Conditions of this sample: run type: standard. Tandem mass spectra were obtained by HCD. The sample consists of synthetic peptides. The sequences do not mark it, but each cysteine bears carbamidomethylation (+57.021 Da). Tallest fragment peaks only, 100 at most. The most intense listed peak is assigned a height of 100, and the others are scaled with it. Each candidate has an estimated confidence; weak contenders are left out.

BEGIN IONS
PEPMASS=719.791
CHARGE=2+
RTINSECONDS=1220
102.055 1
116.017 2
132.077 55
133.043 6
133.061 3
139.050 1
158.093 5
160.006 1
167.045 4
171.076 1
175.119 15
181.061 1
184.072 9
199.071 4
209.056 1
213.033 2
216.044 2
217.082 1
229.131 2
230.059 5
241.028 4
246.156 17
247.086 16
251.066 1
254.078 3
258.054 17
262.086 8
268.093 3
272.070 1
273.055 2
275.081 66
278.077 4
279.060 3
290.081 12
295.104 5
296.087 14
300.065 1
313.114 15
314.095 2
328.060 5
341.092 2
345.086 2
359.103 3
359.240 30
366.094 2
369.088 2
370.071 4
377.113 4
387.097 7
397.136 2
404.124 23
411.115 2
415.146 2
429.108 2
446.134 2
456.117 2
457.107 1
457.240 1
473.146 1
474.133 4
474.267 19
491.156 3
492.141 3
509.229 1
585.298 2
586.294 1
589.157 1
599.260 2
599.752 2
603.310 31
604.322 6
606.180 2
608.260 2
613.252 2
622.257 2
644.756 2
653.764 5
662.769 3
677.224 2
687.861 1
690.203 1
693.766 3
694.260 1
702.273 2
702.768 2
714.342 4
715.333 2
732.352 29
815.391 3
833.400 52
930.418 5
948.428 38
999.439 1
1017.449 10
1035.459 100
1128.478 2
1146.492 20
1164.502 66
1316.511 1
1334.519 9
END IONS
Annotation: 175.119 [y1] | 246.156 [y2] | 359.240 [y3] | 474.267 [y4] | 603.310 [y5] | 732.352 [y6] | 833.400 [y7] | 948.428 [y8] | 1035.459 [y9] | 1164.502 [y10] | 662.769 [y11^2] | 275.081 [b2] | 404.124 [b3] | 491.156 [b4] | 606.180 [b5] | 158.093 [y1-NH3] | 229.131 [y2-NH3] | 457.240 [y4-NH3] | 585.298 [y5-H2O] | 714.342 [y6-H2O] | 815.391 [y7-H2O] | 930.418 [y8-H2O] | 1017.449 [y9-H2O] | 509.229 [y9-H2O^2] | 1146.492 [y10-H2O] | 653.764 [y11-H2O^2] | 258.054 [b2-NH3] | 387.097 [b3-NH3] | 473.146 [b4-H2O] | 474.133 [b4-NH3] | 589.157 [b5-NH3] | 690.203 [b6-NH3] | 247.086 [a2] | 199.071 [int ES-H2O] | 217.082 [int ES] | 262.086 [int CE-CO] | 272.070 [int CE-H2O] | 290.081 [int CE] | 359.103 [int CES-H2O] | 377.113 [int CES] | 492.141 [int CESD] | 102.055 [immonium E] | 133.043 [immonium C(cam)]
Proposed sequence: NCESDTEEDIAR
Probability correct: 99%
PTMs: only the fixed ones
Formula: C54H87N17O27S
Calculated monoisotopic mass: 1437.5678 Da
Backbone bonds with an ion: 11 of 11
Neutral mass: 1437.567 Da